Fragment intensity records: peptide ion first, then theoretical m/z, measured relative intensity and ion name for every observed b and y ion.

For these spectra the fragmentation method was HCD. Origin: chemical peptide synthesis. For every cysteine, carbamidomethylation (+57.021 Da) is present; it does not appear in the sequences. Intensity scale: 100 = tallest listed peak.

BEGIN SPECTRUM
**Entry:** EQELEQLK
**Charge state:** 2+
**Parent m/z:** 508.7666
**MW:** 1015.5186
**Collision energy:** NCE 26
mz | Relative | annotation
147.113 | 24 | y1
258.108 | 18 | b2
260.197 | 25 | y2
315.695 | 2 | y5++
380.216 | 1 | y6++
387.151 | 4 | b3
388.255 | 39 | y3
444.245 | 2 | y7++
517.298 | 100 | y4
630.382 | 67 | y5
759.425 | 94 | y6
887.483 | 1 | y7
END SPECTRUM

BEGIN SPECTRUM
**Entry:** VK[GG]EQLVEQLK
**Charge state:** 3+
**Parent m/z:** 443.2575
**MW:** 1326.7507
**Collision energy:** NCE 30
mz | Relative | annotation
147.113 | 24 | y1
236.132 | 2 | b3++
260.197 | 24 | y2
300.161 | 7 | b4++
308.687 | 6 | y5++
342.214 | 11 | b2
356.703 | 1 | b5++
388.255 | 15 | y3
471.256 | 10 | b3
517.298 | 100 | y4
599.315 | 48 | b4
614.848 | 2 | y9++
616.366 | 86 | y5
712.399 | 30 | b5
729.451 | 13 | y6
811.467 | 1 | b6
857.509 | 2 | y7
986.552 | 2 | y8
END SPECTRUM

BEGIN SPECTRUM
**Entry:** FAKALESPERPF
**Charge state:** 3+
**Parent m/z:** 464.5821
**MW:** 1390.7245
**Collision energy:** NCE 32
mz | Relative | annotation
166.086 | 33 | y1
219.113 | 8 | b2
263.139 | 8 | y2
323.171 | 64 | y5++
330.689 | 3 | b6++
347.208 | 4 | b3
366.687 | 5 | y6++
418.245 | 10 | b4
419.240 | 12 | y3
531.329 | 9 | b5
548.283 | 43 | y4
587.317 | 5 | y10++
613.830 | 3 | b11++
622.835 | 3 | y11++
645.336 | 100 | y5
660.372 | 9 | b6
732.367 | 31 | y6
747.404 | 5 | b7
861.410 | 4 | y7
974.494 | 3 | y8
1045.531 | 6 | y9
END SPECTRUM

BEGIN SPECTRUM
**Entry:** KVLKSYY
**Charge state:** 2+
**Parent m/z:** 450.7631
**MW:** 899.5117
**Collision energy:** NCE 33
mz | Relative | annotation
182.081 | 100 | y1
228.171 | 9 | b2
341.255 | 21 | b3
345.145 | 24 | y2
360.226 | 3 | b6++
432.177 | 3 | y3
469.350 | 9 | b4
556.382 | 3 | b5
560.271 | 47 | y4
673.356 | 56 | y5
719.445 | 6 | b6
772.424 | 32 | y6
END SPECTRUM

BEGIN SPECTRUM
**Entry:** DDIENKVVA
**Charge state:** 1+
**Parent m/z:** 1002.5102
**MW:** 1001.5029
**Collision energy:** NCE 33
mz | Relative | annotation
231.061 | 15 | b2
344.145 | 28 | b3
416.287 | 13 | y4
473.188 | 43 | b4
530.330 | 4 | y5
587.231 | 19 | b5
715.326 | 20 | b6
814.394 | 100 | b7
913.463 | 26 | b8
END SPECTRUM

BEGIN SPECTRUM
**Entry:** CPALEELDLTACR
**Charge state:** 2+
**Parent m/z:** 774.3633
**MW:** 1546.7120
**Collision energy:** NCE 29
mz | Relative | annotation
175.119 | 8 | y1
258.091 | 16 | b2
329.128 | 90 | b3
442.212 | 23 | b4
507.234 | 20 | y4
571.254 | 17 | b5
620.318 | 28 | y5
694.348 | 27 | y12++
700.297 | 6 | b6
735.345 | 35 | y6
848.429 | 31 | y7
977.472 | 44 | y8
1106.515 | 100 | y9
1219.599 | 51 | y10
1290.636 | 25 | y11
END SPECTRUM

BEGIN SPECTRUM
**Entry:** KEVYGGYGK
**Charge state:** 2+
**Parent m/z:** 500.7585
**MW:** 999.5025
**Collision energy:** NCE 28
mz | Relative | annotation
147.113 | 30 | y1
204.134 | 19 | y2
258.145 | 7 | b2
357.213 | 13 | b3
367.198 | 7 | y3
424.219 | 9 | y4
481.241 | 29 | y5
520.277 | 8 | b4
644.304 | 47 | y6
743.372 | 100 | y7
854.404 | 19 | b8
872.415 | 97 | y8
END SPECTRUM

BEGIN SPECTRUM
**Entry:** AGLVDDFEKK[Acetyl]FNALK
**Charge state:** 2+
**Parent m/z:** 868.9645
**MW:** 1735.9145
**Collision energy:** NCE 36
mz | Relative | annotation
129.066 | 3 | b2
147.113 | 29 | y1
242.150 | 100 | b3
260.197 | 18 | y2
331.234 | 13 | y3
341.218 | 7 | b4
445.277 | 16 | y4
445.777 | 2 | y7++
456.245 | 6 | b5
571.272 | 2 | b6
573.295 | 2 | b10++
583.832 | 4 | y9++
592.345 | 30 | y5
641.346 | 6 | y10++
698.859 | 8 | y11++
718.341 | 3 | b7
739.370 | 4 | b13++
748.393 | 9 | y12++
762.451 | 34 | y6
804.935 | 1 | y13++
833.446 | 2 | y14++
847.383 | 3 | b8
890.546 | 23 | y7
975.478 | 3 | b9
1019.588 | 14 | y8
1145.584 | 9 | b10
1166.657 | 15 | y9
1281.684 | 10 | y10
1292.652 | 1 | b11
1396.711 | 23 | y11
1406.695 | 1 | b12
1477.732 | 1 | b13
1495.779 | 5 | y12
END SPECTRUM

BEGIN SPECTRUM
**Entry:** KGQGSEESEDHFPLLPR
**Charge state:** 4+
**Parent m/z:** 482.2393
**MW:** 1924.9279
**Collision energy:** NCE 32
mz | Relative | annotation
136.589 | 3 | y2++
175.119 | 23 | y1
186.124 | 6 | b2
229.622 | 2 | b5++
272.172 | 55 | y2
294.143 | 2 | b6++
298.200 | 14 | y5++
314.182 | 7 | b3
371.204 | 10 | b4
385.256 | 26 | y3
440.264 | 7 | y7++
458.236 | 19 | b5
497.777 | 12 | y8++
498.340 | 12 | y4
562.298 | 9 | y9++
587.278 | 29 | b6
592.744 | 12 | b11++
595.393 | 100 | y5
605.814 | 66 | y10++
666.279 | 10 | b12++
670.336 | 19 | y11++
714.805 | 4 | b13++
734.857 | 2 | y12++
742.461 | 24 | y6
771.347 | 6 | b14++
879.520 | 5 | y7
1047.422 | 3 | b10
END SPECTRUM

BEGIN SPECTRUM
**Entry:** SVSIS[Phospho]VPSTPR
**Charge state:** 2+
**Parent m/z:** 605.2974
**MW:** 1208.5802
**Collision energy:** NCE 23
mz | Relative | annotation
175.119 | 3 | y1
187.108 | 22 | b2
272.172 | 10 | y2
274.140 | 13 | b3
387.224 | 2 | b4
468.731 | 4 | y8++
512.247 | 46 | y9++
557.304 | 100 | y5
561.781 | 3 | y10++
653.291 | 3 | b6
656.373 | 13 | y6
823.371 | 30 | y7
936.455 | 4 | y8
1023.487 | 30 | y9
END SPECTRUM

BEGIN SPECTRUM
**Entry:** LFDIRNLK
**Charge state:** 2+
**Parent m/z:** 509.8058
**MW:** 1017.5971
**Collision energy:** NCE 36
mz | Relative | annotation
147.113 | 20 | y1
260.197 | 3 | y2
261.160 | 10 | b2
322.216 | 16 | y5++
374.240 | 6 | y3
376.187 | 9 | b3
379.730 | 6 | y6++
453.264 | 21 | y7++
530.341 | 11 | y4
643.425 | 91 | y5
645.372 | 3 | b5
758.452 | 100 | y6
872.499 | 2 | b7
905.520 | 54 | y7
END SPECTRUM

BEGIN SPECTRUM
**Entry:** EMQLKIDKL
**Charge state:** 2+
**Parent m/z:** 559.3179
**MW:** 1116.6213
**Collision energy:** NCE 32
mz | Relative | annotation
132.102 | 78 | y1
260.197 | 69 | y2
261.090 | 28 | b2
372.210 | 19 | b6++
375.224 | 53 | y3
389.149 | 64 | b3
429.276 | 14 | y7++
488.308 | 53 | y4
493.771 | 75 | b8++
494.797 | 47 | y8++
502.233 | 8 | b4
616.403 | 100 | y5
729.487 | 97 | y6
743.412 | 17 | b6
857.545 | 58 | y7
END SPECTRUM

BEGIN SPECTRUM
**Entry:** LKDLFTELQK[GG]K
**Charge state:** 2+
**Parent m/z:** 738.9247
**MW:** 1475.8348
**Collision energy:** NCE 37
mz | Relative | annotation
147.113 | 24 | y1
242.186 | 32 | b2
357.213 | 60 | b3
389.251 | 100 | y2
470.297 | 7 | b4
504.280 | 14 | y7++
517.309 | 25 | y3
630.393 | 45 | y4
682.383 | 19 | y10++
759.436 | 23 | y5
860.484 | 60 | y6
1007.552 | 55 | y7
1120.636 | 17 | y8
1235.663 | 45 | y9
END SPECTRUM

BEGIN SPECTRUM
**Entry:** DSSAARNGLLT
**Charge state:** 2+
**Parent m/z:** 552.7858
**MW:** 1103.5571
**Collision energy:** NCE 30
mz | Relative | annotation
120.066 | 53 | y1
203.066 | 9 | b2
233.150 | 32 | y2
290.098 | 3 | b3
361.135 | 3 | b4
380.173 | 7 | b8++
436.715 | 12 | b9++
493.257 | 4 | b10++
588.274 | 6 | b6
673.399 | 8 | y6
702.317 | 3 | b7
744.436 | 14 | y7
759.338 | 18 | b8
815.473 | 12 | y8
872.422 | 100 | b9
902.505 | 11 | y9
985.506 | 30 | b10
END SPECTRUM